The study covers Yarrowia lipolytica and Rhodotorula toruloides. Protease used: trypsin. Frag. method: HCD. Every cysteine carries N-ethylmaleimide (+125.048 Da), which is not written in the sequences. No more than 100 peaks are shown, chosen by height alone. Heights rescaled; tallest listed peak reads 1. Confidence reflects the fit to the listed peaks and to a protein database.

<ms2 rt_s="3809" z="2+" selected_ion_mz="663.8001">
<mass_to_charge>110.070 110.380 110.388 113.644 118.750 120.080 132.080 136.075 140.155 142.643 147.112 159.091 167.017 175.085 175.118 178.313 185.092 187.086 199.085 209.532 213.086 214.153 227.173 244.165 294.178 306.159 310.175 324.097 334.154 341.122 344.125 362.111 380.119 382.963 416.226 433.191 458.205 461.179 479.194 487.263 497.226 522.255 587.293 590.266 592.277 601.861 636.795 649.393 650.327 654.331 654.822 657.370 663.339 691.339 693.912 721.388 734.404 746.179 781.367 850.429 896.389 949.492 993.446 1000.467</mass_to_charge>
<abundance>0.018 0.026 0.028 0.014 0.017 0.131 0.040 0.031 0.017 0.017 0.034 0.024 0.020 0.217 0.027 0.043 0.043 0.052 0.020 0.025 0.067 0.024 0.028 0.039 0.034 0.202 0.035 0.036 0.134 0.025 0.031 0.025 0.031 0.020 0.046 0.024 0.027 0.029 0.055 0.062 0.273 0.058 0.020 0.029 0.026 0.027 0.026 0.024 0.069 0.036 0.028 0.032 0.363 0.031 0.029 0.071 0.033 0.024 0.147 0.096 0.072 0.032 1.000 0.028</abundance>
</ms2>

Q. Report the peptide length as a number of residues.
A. Residues: 11.

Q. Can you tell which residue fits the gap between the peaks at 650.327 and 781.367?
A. Gap of 131.040 observed, consistent with residue mass 131.040 for methionine (M).

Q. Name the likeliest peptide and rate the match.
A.
1) FWPDMYAGPSR - high, 99%

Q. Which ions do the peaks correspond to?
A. 120.08 is imm. F, 136.08 is imm. Y, 159.09 is imm. W, 175.12 is y_1, 185.09 is internal PS, 213.09 is internal PD, 306.16 is a_2, 334.15 is b_2, 344.13 is internal PDM, 416.23 is y_4, 487.26 is y_5, 497.23 is y_9^2, 590.27 is y_10^2, 650.33 is y_6, 781.37 is y_7, 896.39 is y_8, 993.45 is y_9

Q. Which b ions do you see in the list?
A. b2.

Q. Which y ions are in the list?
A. y1, y4, y5, y6, y7, y8, y9 and y10.

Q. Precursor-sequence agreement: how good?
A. Theory gives m/z 663.8004; the error is then -0.5 ppm.

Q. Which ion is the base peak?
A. The peak at m/z 993.446 is the ion y_9, which here means the last 9 residues (PDMYAGPSR), charge 1+.